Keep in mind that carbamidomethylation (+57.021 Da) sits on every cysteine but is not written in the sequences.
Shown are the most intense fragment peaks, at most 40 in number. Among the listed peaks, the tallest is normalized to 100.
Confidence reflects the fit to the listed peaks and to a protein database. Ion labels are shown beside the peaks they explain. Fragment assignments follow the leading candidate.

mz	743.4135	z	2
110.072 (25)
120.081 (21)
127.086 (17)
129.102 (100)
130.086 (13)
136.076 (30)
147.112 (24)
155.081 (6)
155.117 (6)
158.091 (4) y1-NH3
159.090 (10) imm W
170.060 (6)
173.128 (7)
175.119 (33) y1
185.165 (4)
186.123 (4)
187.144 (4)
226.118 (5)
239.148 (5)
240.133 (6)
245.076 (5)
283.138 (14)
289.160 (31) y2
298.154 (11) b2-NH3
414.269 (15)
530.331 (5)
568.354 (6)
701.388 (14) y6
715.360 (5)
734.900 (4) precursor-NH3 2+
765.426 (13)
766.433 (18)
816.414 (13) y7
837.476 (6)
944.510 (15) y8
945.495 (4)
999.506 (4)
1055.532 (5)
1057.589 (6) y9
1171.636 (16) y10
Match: WKNLKDALIDNR
Estimated probability: 0.99
Monoisotopic mass: 1484.8100 Da | Precursor error: +1.7 ppm | Matched intensity: 29% | Bonds covered: 7 of 11 | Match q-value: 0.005

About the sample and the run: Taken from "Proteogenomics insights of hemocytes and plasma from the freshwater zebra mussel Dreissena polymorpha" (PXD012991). The sample material stems from Dreissena polymorpha. The peptides result from digestion with trypsin. Instrument for these spectra: Q Exactive.